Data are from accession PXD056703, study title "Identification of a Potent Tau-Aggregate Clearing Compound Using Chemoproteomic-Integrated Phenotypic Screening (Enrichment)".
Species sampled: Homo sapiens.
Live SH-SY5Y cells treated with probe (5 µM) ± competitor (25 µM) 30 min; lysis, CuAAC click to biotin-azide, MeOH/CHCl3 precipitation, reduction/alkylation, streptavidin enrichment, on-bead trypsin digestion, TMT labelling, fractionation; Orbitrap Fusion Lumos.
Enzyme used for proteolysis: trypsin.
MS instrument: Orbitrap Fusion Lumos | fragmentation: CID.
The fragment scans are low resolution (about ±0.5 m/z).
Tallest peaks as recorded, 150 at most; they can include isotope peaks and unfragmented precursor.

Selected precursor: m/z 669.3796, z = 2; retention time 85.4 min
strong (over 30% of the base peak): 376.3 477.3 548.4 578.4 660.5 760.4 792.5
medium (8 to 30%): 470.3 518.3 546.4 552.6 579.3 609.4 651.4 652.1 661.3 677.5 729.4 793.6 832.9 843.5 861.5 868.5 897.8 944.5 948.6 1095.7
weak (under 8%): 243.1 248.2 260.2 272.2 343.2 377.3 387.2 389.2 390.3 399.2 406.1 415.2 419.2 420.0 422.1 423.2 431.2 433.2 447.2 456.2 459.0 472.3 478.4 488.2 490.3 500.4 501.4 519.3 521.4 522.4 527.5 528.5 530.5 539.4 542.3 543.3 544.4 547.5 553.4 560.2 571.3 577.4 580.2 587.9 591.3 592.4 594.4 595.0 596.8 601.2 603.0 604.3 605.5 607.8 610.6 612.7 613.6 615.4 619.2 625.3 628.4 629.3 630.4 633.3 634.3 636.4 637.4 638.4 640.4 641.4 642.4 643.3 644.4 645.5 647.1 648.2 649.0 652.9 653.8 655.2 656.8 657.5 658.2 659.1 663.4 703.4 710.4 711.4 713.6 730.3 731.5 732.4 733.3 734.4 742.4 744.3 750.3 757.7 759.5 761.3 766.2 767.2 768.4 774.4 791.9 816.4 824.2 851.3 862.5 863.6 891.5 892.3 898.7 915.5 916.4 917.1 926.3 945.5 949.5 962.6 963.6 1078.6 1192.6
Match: IEFGVDVTTK[TMT6plex]
Est. probability: 0.99
Theoretical neutral mass: 1336.7441 Da
Mass error: +0.4 ppm
Cleavages seen: 8 of 9
Protein: Bifunctional phosphoribosylaminoimidazole carboxylase/phosphoribosylaminoimidazole succinocarboxamide synthetase (PAICS, P22234)
Location: 192-201
Neutral mass: 1336.745 Da
Peak annotations: b2+ = 243.1, y1+ = 376.3, y1+ isotope = 377.3, b3+ = 390.3, b4+ = 447.2, y2+ = 477.3, y2+ isotope = 478.4, a5+ = 518.3, b5+ = 546.4, b5+ isotope = 547.5, y8++ = 548.4, y3+ = 578.4, y3+ isotope = 579.3, prec-H2O++ = 660.5, y4+ = 677.5, b7-H2O+ = 742.4, b7+ = 760.4, b7+ isotope = 761.3, y5+ = 792.5, y5+ isotope = 793.6, b8-H2O+ = 843.5, b8+ = 861.5, b8+ isotope = 862.5, b9-H2O+ = 944.5, b9-H2O+ isotope = 945.5, y7+ = 948.6, y7+ isotope = 949.5, b9+ = 962.6, b9+ isotope = 963.6, y8-NH3+ = 1078.6, y8+ = 1095.7